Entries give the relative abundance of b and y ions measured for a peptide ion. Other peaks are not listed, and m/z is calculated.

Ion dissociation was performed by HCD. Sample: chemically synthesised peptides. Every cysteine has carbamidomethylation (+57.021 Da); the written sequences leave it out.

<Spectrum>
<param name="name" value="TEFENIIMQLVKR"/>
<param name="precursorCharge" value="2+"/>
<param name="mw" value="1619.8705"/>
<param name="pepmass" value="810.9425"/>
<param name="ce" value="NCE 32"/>
<m_z>175.119 231.098 303.214 378.166 402.282 507.209 515.366 557.842 621.251 643.425 695.897 734.336 774.465 887.549 1000.634 1114.677 1243.719 1390.787</m_z>
<I>34 67 23 21 16 18 22 12 18 22 14 11 59 100 18 37 17 16</I>
<ann>"y1" "b2" "y2" "b3" "y3" "b4" "y4" "y9++" "b5" "y5" "y11++" "b6" "y6" "y7" "y8" "y9" "y10" "y11"</ann>
</Spectrum>

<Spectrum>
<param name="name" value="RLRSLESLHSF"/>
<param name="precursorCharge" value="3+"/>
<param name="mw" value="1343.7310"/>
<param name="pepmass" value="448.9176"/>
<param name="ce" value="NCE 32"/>
<m_z>166.086 253.118 378.230 421.746 478.288 546.817 955.568</m_z>
<I>52 26 6 45 100 30 10</I>
<ann>"y1" "y2" "b6++" "b7++" "b8++" "b9++" "b8"</ann>
</Spectrum>

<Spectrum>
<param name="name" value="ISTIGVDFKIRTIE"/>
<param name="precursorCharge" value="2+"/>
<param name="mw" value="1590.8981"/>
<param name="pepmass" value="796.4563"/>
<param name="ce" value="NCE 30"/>
<m_z>148.060 201.123 261.145 302.171 415.255 453.774 472.277 511.287 518.293 560.822 571.345 589.332 615.864 631.377 645.874 666.388 686.372 696.398 722.930 739.914 759.472 906.541 961.535 1021.568 1074.619 1120.636 1177.658 1290.742 1391.789 1478.821</m_z>
<I>5 14 2 24 5 2 6 5 27 6 4 34 6 25 32 12 5 39 15 45 21 39 2 61 5 20 100 14 9 4</I>
<ann>"y1" "b2" "y2" "b3" "b4" "y7++" "b5" "y8++" "y4" "y9++" "b6" "y10++" "b11++" "y5" "y11++" "b12++" "b7" "y12++" "b13++" "y13++" "y6" "y7" "b9" "y8" "b10" "y9" "y10" "y11" "y12" "y13"</ann>
</Spectrum>

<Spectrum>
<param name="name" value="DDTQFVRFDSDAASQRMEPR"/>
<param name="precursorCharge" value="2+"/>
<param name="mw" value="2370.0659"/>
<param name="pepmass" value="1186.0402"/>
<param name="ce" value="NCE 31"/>
<m_z>175.119 272.172 401.214 460.167 532.255 607.236 624.294 706.304 920.416 1009.474 1045.521 1050.458 1071.013 1098.984 1124.501 1128.527</m_z>
<I>18 100 5 14 11 12 13 5 11 14 43 47 26 22 49 22</I>
<ann>"y1" "y2" "y3" "b4" "y4" "b5" "y11++" "b6" "b16++" "b8" "y9" "b18++" "y18++" "b19++" "b9" "y19++"</ann>
</Spectrum>

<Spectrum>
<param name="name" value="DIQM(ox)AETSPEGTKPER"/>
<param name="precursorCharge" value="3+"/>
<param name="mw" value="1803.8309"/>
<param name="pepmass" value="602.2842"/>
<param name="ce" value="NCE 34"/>
<m_z>175.119 229.118 304.162 344.193 357.177 401.214 408.714 457.241 500.757 504.212 529.309 551.280 615.802 630.357 651.320 687.378 724.838 788.867 816.421 913.474 1000.506 1101.553 1230.596 1301.633</m_z>
<I>18 25 2 19 21 59 4 100 43 9 15 46 26 9 57 46 20 5 21 98 27 29 11 11</I>
<ann>"y1" "b2" "y2" "y6++" "b3" "y3" "y7++" "y8++" "y9++" "b4" "y4" "y10++" "y11++" "y5" "y12++" "y6" "y13++" "y14++" "y7" "y8" "y9" "y10" "y11" "y12"</ann>
</Spectrum>

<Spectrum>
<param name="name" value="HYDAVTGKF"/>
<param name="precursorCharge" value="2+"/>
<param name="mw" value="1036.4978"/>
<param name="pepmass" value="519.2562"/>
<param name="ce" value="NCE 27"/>
<m_z>166.086 294.181 301.130 351.203 416.156 436.717 452.250 487.194 551.319 586.262 622.356 687.310 737.383 744.331 872.426 900.446</m_z>
<I>33 30 76 25 19 15 33 28 6 98 17 65 66 100 20 62</I>
<ann>"y1" "y2" "b2" "y3" "b3" "b8++" "y4" "b4" "y5" "b5" "y6" "b6" "y7" "b7" "b8" "y8"</ann>
</Spectrum>

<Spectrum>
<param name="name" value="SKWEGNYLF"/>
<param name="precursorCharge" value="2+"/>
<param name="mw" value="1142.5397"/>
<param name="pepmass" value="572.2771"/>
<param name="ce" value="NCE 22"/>
<m_z>166.086 216.134 279.170 433.196 489.738 531.256 702.321 865.384 928.420 978.468</m_z>
<I>100 13 23 19 12 12 10 72 8 82</I>
<ann>"y1" "b2" "y2" "b7++" "b8++" "b4" "b6" "b7" "y7" "b8"</ann>
</Spectrum>

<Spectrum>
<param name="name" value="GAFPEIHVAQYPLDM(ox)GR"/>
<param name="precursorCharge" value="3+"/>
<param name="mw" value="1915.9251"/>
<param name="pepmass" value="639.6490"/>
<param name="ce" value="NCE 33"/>
<m_z>129.066 175.119 232.140 276.134 352.673 379.176 434.205 461.743 494.203 607.287 651.817 704.340 708.359 772.880 821.406 851.441 867.403 894.941 922.478 995.461 1050.537 1066.499 1165.567 1213.600 1302.626</m_z>
<I>10 12 3 13 65 24 11 8 23 21 16 100 11 4 56 7 20 5 16 11 13 38 10 4 5</I>
<ann>"b2" "y1" "y2" "b3" "y6++" "y3" "y7++" "b9++" "y4" "y5" "y11++" "y6" "y12++" "y13++" "y14++" "b8" "y7" "y15++" "b9" "y8" "b10" "y9" "y10" "b11" "y11"</ann>
</Spectrum>

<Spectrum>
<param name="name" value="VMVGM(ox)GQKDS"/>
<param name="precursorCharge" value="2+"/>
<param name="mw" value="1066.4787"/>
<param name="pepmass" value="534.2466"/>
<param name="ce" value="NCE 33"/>
<m_z>106.050 221.077 231.116 330.185 341.147 349.172 369.658 419.192 477.230 481.725 484.712 534.241 534.252 681.287 719.321 738.309 837.377 968.418</m_z>
<I>4 6 100 5 3 17 3 20 3 2 7 22 22 9 2 70 78 18</I>
<ann>"y1" "y2" "b2" "b3" "y6++" "y3" "y7++" "y8++" "y4" "b9++" "y9++" "b5" "y5" "y6" "b7" "y7" "y8" "y9"</ann>
</Spectrum>

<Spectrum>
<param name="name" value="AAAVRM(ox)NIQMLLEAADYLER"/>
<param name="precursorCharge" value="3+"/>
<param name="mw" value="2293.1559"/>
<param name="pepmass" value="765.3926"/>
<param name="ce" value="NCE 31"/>
<m_z>143.081 175.119 214.119 304.162 365.687 417.246 422.229 486.258 551.778 580.309 608.320 664.862 695.336 729.384 730.366 766.373 837.410 843.451 966.453 971.509 1079.537 1102.550 1192.621 1215.634 1323.661 1451.720</m_z>
<I>7 25 5 9 4 7 16 100 95 42 28 8 37 12 19 84 88 34 100 39 82 35 23 26 15 6</I>
<ann>"b2" "y1" "b3" "y2" "b7++" "y3" "b8++" "b9++" "b10++" "y4" "b11++" "b12++" "y5" "b13++" "b7" "y6" "y7" "b8" "y8" "b9" "y9" "b10" "y10" "b11" "y11" "y12"</ann>
</Spectrum>

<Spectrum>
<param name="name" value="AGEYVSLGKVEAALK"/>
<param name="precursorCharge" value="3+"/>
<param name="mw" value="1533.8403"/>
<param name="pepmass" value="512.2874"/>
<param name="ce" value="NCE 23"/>
<m_z>129.066 147.113 258.108 260.197 315.695 331.234 379.742 402.271 408.253 421.172 453.240 464.795 502.774 508.311 520.240 531.314 557.845 567.295 602.814 607.272 630.382 638.333 639.377 703.898 720.356 732.409 758.477 815.499 905.473 928.583 1015.615</m_z>
<I>27 2 21 1 1 1 1 2 10 6 1 7 1 49 4 3 46 1 1 1 3 1 100 72 1 91 1 2 1 1 2</I>
<ann>"b2" "y1" "b3" "y2" "y6++" "y3" "y7++" "y4" "y8++" "b4" "b9++" "y9++" "b10++" "y10++" "b5" "y5" "y11++" "b11++" "b12++" "b6" "y6" "b13++" "y12++" "y13++" "b7" "y14++" "y7" "y8" "b9" "y9" "y10"</ann>
</Spectrum>

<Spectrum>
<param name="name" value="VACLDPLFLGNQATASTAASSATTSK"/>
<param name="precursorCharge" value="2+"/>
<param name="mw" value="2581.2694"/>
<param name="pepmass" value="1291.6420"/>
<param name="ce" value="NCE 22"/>
<m_z>436.240 559.254 681.341 752.378 769.391 823.416 916.460 1011.495 1012.518 1029.544 1126.574 1183.580 1200.608 1206.589 1254.617 1382.676 1399.704 1553.740 1571.789 1666.824 1813.893</m_z>
<I>7 37 8 9 11 7 21 24 100 36 7 9 8 11 9 7 6 53 8 18 9</I>
<ann>"y4" "b5" "y7" "y8" "b7" "y9" "b8" "y11" "y21++" "b9" "y23++" "y13" "b11" "y24++" "y14" "y15" "b13" "y17" "b15" "y18" "y19"</ann>
</Spectrum>

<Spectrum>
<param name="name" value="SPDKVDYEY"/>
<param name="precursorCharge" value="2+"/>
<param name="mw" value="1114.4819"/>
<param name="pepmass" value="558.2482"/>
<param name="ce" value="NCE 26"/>
<m_z>182.081 185.092 300.119 311.124 321.658 403.190 428.214 467.711 474.187 514.732 527.282 589.214 642.309 688.282 805.373 816.377 931.404 934.415 1028.457</m_z>
<I>100 8 4 6 1 8 6 33 3 26 8 1 14 1 31 2 9 65 1</I>
<ann>"y1" "b2" "b3" "y2" "b6++" "b7++" "b4" "b8++" "y3" "y8++" "b5" "y4" "b6" "y5" "b7" "y6" "y7" "b8" "y8"</ann>
</Spectrum>

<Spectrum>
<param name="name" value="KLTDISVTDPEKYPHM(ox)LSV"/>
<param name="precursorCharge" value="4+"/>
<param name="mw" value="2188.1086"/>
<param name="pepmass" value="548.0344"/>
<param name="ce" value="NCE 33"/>
<m_z>118.086 205.118 242.186 286.176 318.202 329.692 343.234 406.206 429.750 458.261 465.238 495.758 511.254 560.279 571.345 575.633 600.311 602.297 608.805 624.645 658.377 662.340 664.359 666.319 691.350 699.349 716.842 757.445 766.377 809.893 862.413 862.946 866.435 973.520 990.508 1216.603</m_z>
<I>62 29 11 3 2 8 7 2 4 86 7 5 3 5 44 11 7 11 100 13 51 5 6 17 4 25 26 31 11 7 7 3 4 7 7 5</I>
<ann>"y1" "y2" "b2" "b5++" "y3" "b6++" "b3" "y10+++" "b8++" "b4" "y4" "y8++" "y13+++" "y9++" "b5" "b15+++" "b11++" "y5" "y10++" "b16+++" "b6" "b17+++" "b12++" "y11++" "b18+++" "y6" "y12++" "b7" "y13++" "y14++" "y7" "b15++" "y15++" "b9" "y8" "y10"</ann>
</Spectrum>